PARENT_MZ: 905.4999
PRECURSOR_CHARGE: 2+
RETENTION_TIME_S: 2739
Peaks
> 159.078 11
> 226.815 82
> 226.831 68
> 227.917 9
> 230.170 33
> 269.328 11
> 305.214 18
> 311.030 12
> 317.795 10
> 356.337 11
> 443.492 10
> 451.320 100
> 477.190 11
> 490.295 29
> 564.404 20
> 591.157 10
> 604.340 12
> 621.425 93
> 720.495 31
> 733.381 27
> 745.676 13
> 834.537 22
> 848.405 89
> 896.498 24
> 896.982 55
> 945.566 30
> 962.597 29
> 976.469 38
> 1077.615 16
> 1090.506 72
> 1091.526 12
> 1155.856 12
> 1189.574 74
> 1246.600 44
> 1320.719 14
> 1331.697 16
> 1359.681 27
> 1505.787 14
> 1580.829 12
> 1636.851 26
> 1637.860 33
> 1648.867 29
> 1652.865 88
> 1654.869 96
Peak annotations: 451.32 y1 +K(tmtpro) | 564.40 y2 +I | 621.43 y3 +G | 720.50 y4 +V | 834.54 y5 +N | 962.60 y6 +Q | 1077.62 y7 +D | 1320.72 y9 +NE | 490.30 b2 +(tmtpro)-GQ | 604.34 b3 +N | 733.38 b4 +E | 848.41 b5 +D | 976.47 b6 +Q | 1090.51 b7 +N | 1189.57 b8 +V | 1246.60 b9 +G | 1359.68 b10 +I | 945.57 y6-NH3 | 896.50 parent-H2O²⁺ | 896.98 parent-NH3²⁺ | 305.21 intact tag
Assignment: (tmtpro)-GQNEDQNVGIK(tmtpro)
Confidence in the match: 99%
Modified residues: a TMTpro tag on the N-terminus and a TMTpro tag on K11 | Chemical formula: C64[13C]14H130N18[15N]4O26 | Share of listed intensity explained: 58% | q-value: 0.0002 | Precursor neutral mass: 1808.985 Da | Order not fixed by the main ion series: G1-Q2

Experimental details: The protease here was trypsin. These spectra were measured on Orbitrap Fusion Lumos.